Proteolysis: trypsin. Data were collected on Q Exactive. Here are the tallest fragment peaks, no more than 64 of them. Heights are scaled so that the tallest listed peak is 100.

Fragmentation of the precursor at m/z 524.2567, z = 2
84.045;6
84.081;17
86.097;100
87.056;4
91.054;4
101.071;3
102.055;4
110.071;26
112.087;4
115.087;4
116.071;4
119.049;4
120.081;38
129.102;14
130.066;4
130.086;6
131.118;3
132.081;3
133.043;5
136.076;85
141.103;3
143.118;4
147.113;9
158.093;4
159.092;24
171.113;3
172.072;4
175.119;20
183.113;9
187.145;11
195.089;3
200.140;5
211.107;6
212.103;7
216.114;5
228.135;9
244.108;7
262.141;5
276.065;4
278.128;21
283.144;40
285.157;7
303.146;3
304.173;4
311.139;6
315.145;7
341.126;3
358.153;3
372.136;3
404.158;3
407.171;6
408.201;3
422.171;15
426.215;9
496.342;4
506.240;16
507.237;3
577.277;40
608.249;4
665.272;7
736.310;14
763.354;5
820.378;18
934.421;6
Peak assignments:
- y1, 175.119
- y2, 278.128
- y3, 407.171
- y4, 506.240
- y5, 577.277
- y6, 763.354
- y7, 820.378
- y8, 934.421
- b2, 228.135
- b3, 285.157
- y1-NH3, 158.093
- b2-NH3, 211.107
- a2, 200.140
- GWA internal, 315.145
- NGW internal, 358.153
- imm(E-H2O), 84.045
- imm(L/I), 86.097
- imm(N), 87.056
- imm(E), 102.055
- imm(R-NH3), 112.087
- imm(W), 159.092
Likeliest peptide: INGWAVECR
ID confidence: 0.99
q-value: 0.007
Measured neutral mass: 1046.499 Da